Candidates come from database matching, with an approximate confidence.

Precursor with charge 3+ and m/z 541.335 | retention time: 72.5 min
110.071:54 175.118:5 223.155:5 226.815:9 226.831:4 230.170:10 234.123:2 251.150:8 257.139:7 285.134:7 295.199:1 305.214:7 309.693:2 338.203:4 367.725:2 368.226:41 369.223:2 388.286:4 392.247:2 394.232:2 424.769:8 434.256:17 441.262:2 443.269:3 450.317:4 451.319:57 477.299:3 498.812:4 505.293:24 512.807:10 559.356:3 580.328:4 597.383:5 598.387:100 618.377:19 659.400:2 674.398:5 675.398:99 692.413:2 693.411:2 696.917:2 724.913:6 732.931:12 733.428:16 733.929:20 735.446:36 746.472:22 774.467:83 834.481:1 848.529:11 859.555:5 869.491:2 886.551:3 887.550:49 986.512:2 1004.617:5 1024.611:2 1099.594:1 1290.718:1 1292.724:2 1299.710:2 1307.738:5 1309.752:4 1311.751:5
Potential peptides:
1. [+304.2071]-EALGVLHFK[+304.2071] | 99%
Monoisotopic mass: 1620.9849 Da
Cleavages seen: 8 of 8
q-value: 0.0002
Identified fragments: y1 451.319 | y2 598.387 | y3 735.446 | y3^2 368.226 | y4 848.529 | y4^2 424.769 | y6 1004.617 | y7^2 559.356 | b1 434.256 | b2 505.293 | b3 618.377 | b4 675.398 | b5 774.467 | b6 887.550 | b7 1024.611 | b7^2 512.807 | a2 477.299 | a5 746.472 | a6 859.555 | int(LH-CO) 223.155 | int(LH) 251.150 | int(HF-CO) 257.139 | int(HF) 285.134 | imm(H) 110.071 | tag ion 305.214

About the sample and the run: Proteolytic enzyme: trypsin. Recorded on Orbitrap Fusion Lumos.